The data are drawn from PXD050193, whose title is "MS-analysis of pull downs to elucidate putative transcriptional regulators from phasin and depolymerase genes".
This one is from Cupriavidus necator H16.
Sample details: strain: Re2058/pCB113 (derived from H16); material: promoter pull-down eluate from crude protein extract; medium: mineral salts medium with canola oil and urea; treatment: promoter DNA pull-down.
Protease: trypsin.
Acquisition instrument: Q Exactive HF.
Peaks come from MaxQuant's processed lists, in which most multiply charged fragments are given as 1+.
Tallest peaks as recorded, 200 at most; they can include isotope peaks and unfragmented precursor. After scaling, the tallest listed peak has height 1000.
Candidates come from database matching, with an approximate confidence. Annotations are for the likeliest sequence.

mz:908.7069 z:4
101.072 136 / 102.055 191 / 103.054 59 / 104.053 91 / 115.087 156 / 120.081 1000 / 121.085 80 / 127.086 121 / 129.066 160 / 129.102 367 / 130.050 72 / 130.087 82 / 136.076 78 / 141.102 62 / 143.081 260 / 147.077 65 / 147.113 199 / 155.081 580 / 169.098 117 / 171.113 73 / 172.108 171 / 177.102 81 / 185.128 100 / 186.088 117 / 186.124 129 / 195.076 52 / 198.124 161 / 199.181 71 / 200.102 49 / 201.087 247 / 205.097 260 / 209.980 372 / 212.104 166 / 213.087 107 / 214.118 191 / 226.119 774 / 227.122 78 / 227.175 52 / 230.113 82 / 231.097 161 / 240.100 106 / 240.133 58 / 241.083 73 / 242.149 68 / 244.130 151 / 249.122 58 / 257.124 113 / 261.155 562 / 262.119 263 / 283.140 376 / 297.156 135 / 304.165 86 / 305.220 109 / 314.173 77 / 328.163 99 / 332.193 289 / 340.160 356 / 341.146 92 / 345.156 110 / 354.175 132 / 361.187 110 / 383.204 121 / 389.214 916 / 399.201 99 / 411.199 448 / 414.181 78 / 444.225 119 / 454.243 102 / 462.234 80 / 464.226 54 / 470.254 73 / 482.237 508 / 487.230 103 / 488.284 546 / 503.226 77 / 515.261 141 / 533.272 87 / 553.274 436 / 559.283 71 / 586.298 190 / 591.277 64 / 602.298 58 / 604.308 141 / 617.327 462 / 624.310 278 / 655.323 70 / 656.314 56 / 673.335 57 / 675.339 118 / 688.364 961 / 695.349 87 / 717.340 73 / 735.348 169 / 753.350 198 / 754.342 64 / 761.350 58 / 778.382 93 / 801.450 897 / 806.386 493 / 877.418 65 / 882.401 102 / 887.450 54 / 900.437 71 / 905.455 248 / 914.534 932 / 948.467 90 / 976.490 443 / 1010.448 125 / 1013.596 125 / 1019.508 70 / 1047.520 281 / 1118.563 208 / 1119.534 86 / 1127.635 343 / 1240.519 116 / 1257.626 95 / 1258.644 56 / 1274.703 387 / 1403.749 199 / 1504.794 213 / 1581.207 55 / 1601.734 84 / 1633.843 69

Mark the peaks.
101.072,immonium Q
102.055,immonium E
104.053,immonium M
115.087,int. AA-CO
120.081,immonium F
121.085,immonium F iso1
127.086,int. PG-CO
129.066,int. GA
129.102,y1-H2O
130.087,y1-NH3
141.102,int. AP-CO
143.081,int. AA
147.113,y1
155.081,int. PG
169.098,int. AP
171.113,int. AV
177.102,a2
185.128,int. LA
186.088,int. AN
186.124,int. NV-CO
199.181,int. IL-CO
200.102,int. GAA
201.087,int. AE
205.097,b2
212.104,int. QT-H2O
213.087,int. TE-H2O
214.118,int. NV
226.119,int. APG
227.122,int. APG iso1
227.175,int. IL
230.113,int. QT
231.097,int. TE
240.133,int. AAP
242.149,int. AVA
244.130,y2-NH3
257.124,int. AGGA
261.155,y2
262.119,int. FN
283.140,int. PGAG
297.156,int. AAPG
304.165,b3
314.173,int. LAE
332.193,y3
340.160,int. PGAGG
345.156,int. AAAM
361.187,int. FNV
389.214,y4
411.199,int. PGAGGA
444.225,b5-H2O
462.234,b5
488.284,y5
515.261,b6-H2O
533.272,b6
586.298,b7-H2O
604.308,b7
617.327,y6
688.364,y7
717.340,b8-H2O
735.348,b8
801.450,y8
806.386,b9
887.450,b10-H2O
905.455,b10
914.534,y9
976.490,b11
1013.596,y10
1047.520,b12
1118.563,b13
1127.635,y11
1257.626,y26++
1274.703,y12
1403.749,y13
1504.794,y14

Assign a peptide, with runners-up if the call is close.
FGVSAAAMAVAAAPGAGGAAAAEEQTEFNVILAEVGANK (99%)

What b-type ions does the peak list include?
b2, b3, b5, b6, b7, b8, b9, b10, b11, b12 and b13.

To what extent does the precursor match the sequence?
With a calculated m/z of 908.7070, the error comes to -0.1 ppm.

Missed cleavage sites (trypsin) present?
There are none.